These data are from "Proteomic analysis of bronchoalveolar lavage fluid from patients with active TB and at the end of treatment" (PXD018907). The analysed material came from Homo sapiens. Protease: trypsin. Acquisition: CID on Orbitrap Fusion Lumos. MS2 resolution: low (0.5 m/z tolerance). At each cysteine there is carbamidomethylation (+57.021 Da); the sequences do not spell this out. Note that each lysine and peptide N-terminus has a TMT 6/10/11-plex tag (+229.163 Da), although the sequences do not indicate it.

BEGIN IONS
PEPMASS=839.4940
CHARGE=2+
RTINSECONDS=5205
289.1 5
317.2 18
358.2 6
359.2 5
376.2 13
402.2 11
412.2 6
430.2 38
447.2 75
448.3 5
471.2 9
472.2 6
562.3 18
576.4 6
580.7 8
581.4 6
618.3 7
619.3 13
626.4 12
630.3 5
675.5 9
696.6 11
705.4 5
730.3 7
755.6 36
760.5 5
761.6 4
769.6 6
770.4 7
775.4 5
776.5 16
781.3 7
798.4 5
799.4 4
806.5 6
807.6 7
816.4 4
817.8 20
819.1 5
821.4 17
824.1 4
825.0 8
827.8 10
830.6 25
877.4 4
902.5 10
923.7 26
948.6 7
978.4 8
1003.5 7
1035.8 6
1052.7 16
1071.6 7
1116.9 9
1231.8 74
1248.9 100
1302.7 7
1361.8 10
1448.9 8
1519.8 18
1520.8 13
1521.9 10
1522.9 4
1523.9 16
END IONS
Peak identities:
289.1  a1
317.2  b1
358.2  y1-H2O
376.2  y1
402.2  a2
412.2  b2-H2O
430.2  b2
447.2  y2
448.3  y2 13C
562.3  y3
576.4  y8²⁺
626.4  b4
675.5  y4
755.6  b5
776.5  y5
830.6  parent-H2O²⁺
902.5  b6
923.7  y6
1003.5  b7
1052.7  y7
1231.8  b9
1248.9  y9
1302.7  b10
1361.8  y10
Sequences that fit: {"SLPVEFTIDAK": "99%"}
Modifications: only the fixed ones
Mass error: -1.2 ppm
Explained intensity: 63%
Backbone bonds with an ion: 10 of 10
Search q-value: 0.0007
Organism: Homo sapiens
Precursor neutral mass: 1676.973 Da
Residues the ladder does not order: none